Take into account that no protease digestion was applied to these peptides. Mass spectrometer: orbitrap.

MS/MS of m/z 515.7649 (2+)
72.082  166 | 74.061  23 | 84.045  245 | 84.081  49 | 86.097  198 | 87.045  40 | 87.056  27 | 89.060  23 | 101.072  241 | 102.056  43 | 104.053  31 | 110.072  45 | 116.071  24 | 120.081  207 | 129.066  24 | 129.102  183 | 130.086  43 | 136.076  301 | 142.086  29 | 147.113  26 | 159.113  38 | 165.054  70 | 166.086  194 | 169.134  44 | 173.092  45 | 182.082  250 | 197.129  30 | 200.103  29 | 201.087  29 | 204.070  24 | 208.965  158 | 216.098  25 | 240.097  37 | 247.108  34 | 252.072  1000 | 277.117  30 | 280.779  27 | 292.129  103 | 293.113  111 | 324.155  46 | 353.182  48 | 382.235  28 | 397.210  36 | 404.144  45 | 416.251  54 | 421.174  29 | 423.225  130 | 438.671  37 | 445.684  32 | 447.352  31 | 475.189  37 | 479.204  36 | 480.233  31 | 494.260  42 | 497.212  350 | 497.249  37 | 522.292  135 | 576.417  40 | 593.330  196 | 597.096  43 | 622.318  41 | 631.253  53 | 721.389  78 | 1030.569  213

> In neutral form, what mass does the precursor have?
Multiplying (m/z − 1.00728) by 2 gives a neutral mass of 1029.515 Da.

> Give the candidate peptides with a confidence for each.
{"VPPEVAQQY": "almost certain"}

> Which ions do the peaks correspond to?
136.076  Y immonium
182.082  y1
84.045  E-H2O immonium
101.072  Q immonium
593.330  b6
72.082  V immonium
522.292  b5
423.225  b4
293.113  y2-NH3
292.129  y2-H2O
721.389  b7
324.155  internal-PPE
169.134  a2
102.056  E immonium
494.260  internal-PPEVA
622.318  internal-PPEVAQ
397.210  internal-PEVA
197.129  b2
421.174  y3-NH3

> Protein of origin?
Coiled-coil and C2 domain-containing protein 1A (CC2D1A, Q6P1N0), residues 872 to 880.

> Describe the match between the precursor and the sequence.
Theoretical m/z = 515.7638, thus error = +2.1 ppm.

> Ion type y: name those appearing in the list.
y1.

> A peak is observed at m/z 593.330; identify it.
m/z 593.330 corresponds to b6, i.e. the first 6 residues (VPPEVA), charge 1+.